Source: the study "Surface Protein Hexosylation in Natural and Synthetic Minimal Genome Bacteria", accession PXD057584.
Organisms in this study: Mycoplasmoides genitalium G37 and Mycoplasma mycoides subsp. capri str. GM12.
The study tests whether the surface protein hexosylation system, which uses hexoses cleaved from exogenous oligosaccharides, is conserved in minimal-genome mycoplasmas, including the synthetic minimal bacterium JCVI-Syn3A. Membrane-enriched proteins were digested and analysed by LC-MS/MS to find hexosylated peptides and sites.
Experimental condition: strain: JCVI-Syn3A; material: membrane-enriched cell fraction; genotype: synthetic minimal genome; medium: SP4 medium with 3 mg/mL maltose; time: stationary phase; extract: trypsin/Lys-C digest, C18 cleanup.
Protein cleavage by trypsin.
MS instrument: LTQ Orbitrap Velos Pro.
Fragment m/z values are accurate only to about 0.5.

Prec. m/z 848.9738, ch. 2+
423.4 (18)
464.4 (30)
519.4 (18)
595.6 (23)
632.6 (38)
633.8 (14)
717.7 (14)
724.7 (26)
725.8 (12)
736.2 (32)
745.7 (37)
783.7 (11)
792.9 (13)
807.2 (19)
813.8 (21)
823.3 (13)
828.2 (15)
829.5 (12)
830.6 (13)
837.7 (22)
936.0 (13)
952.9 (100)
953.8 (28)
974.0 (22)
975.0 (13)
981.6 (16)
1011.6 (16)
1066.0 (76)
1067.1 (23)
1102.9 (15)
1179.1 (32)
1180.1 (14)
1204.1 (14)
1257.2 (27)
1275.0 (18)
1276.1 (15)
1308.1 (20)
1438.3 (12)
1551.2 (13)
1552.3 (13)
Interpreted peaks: 423.4 y_3 +YLK, 595.6 y_5 +TA, 724.7 y_6 +E, 837.7 y_7 +L, 952.9 y_8 +D, 1066.0 y_9 +I, 1179.1 y_10 +L, 1308.1 y_11 +E, 736.2 y_12++ +Y, 519.4 b_4, 632.6 b_5 +L, 745.7 b_6 +I, 974.0 b_8 +DL, 1102.9 b_9 +E, 1204.1 b_10 +T, 1275.0 b_11 +A, 1551.2 b_13 +YL, 717.7 a_6, 725.8 y_6 isotope, 953.8 y_8 isotope, 975.0 b_8 isotope, 1067.1 y_9 isotope, 1180.1 y_10 isotope, 1276.1 b_11 isotope, 1552.3 b_13 isotope
Ranking:
#1 LLYELIDLETAYLK (99%)
PTMs: none
Monoisotopic mass: 1695.9335 Da
Precursor error: -0.3 ppm
Cleavages seen: 11 of 13
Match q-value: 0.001
Residues whose order the peaks leave open: Y12-L13